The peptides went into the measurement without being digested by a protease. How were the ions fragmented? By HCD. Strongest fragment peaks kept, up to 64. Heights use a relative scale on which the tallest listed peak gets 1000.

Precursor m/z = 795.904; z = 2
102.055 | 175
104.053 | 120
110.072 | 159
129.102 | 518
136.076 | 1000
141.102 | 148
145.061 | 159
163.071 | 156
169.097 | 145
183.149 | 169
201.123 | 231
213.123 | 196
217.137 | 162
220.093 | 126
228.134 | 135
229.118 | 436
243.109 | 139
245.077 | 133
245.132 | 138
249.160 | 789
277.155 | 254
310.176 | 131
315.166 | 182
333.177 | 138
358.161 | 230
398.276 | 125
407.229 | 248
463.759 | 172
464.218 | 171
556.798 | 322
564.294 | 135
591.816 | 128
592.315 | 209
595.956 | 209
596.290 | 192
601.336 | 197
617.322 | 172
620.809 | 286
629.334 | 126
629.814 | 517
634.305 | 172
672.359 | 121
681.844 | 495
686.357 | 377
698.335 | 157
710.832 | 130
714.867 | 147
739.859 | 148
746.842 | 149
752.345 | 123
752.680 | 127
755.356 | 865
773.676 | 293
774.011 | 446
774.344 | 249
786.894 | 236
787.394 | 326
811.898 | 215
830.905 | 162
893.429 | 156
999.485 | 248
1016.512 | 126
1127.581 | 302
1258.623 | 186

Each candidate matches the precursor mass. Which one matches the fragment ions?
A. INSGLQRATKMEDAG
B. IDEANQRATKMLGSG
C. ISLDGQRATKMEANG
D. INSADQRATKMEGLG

B

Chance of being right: 99%
Peaks accounted for: 163.071 y2 +SG, 220.093 y3 +G, 333.177 y4 +L, 464.218 y5 +M, 592.315 y6 +K, 617.322 y12 2+, 681.844 y13 2+ +E, 229.118 b2 +ID, 358.161 b3 +E, 999.485 b9, 1127.581 b10 +K, 564.294 b10 2+, 1258.623 b11 +M, 629.814 b11 2+, 686.357 b12 2+ +L, 714.867 b13 2+ +G, 145.061 y2-H2O, 315.166 y4-H2O, 620.809 b11-H2O 2+, 201.123 a2, 786.894 parent-H2O 2+, 102.055 imm(E), 104.053 imm(M), 787.394 parent-H2O 2+ isotope